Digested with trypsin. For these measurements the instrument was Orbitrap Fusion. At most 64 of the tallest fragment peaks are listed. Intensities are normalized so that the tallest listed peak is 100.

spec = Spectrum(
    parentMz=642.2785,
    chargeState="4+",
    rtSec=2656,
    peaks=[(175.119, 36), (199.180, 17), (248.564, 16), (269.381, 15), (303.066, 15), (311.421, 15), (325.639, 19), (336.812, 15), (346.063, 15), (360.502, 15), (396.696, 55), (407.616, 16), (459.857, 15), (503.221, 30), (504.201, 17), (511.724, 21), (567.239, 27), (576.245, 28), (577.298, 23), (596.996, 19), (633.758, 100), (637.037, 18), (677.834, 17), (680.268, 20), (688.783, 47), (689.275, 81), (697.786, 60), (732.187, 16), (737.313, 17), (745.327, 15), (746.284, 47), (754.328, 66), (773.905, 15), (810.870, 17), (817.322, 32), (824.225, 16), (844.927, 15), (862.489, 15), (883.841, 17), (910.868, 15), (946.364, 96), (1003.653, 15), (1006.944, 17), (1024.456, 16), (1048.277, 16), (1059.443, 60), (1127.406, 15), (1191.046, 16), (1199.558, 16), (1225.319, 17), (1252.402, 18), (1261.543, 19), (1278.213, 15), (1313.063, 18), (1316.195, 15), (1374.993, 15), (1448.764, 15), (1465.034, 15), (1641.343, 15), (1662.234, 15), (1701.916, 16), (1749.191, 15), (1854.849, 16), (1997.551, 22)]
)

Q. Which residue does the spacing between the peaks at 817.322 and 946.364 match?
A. The step is 129.042; glutamate (E) has residue mass 129.043 and matches it.

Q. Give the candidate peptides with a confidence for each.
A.
1. KEEDEDAELLQDEDDGGTHAGHR - almost certain

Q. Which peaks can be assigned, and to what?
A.
y1	175.119
y8^2+	396.696
y14^3+	503.221
y10^2+	511.724
y11-18^2+	567.239
y11^2+	576.245
y5	577.298
y12^2+	633.758
y13-18^2+	688.783
y13-17^2+	689.275
y13^2+	697.786
y14-18^2+	745.327
b6	746.284
y14^2+	754.328
y15^2+	810.870
b7	817.322
b8	946.364
b9	1059.443